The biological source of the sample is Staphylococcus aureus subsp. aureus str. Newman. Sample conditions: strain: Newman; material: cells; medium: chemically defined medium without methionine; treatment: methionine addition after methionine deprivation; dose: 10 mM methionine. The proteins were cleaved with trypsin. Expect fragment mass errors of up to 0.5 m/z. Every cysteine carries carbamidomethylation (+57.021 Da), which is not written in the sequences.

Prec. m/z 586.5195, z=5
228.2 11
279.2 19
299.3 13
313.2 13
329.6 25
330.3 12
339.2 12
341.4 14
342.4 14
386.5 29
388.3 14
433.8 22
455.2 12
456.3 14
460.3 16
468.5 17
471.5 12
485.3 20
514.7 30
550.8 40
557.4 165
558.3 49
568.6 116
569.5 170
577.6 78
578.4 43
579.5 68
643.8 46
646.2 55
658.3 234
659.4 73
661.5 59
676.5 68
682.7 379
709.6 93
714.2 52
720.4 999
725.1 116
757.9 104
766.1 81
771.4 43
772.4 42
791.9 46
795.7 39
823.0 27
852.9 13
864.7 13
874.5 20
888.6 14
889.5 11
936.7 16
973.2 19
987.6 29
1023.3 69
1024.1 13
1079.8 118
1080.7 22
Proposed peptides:
1. ETIRHPETDEIIIRPDELITPEIAK: 90%
PTMs: none; Formula: C129H214N34O43; Calculated mass: 2927.5604 Da; Mass error: +0.2 ppm; Cleavages seen: 5 of 24; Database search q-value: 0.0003; Order taken from the database: E1-I11, I12-E17, P21-K25
Interpreted peaks: {"y6²⁺": 329.6, "y7²⁺": 386.5, "y5": 557.4, "y5 M+1": 558.3, "y15-H2O³⁺ or b14³⁺": 568.6, "y6": 658.3, "y6 M+1": 659.4, "b11²⁺": 661.5, "b17³⁺ or y12-H2O²⁺": 682.7, "b18³⁺": 720.4, "b19³⁺": 757.9, "y7": 771.4, "b17²⁺": 1023.3, "b18²⁺": 1079.8}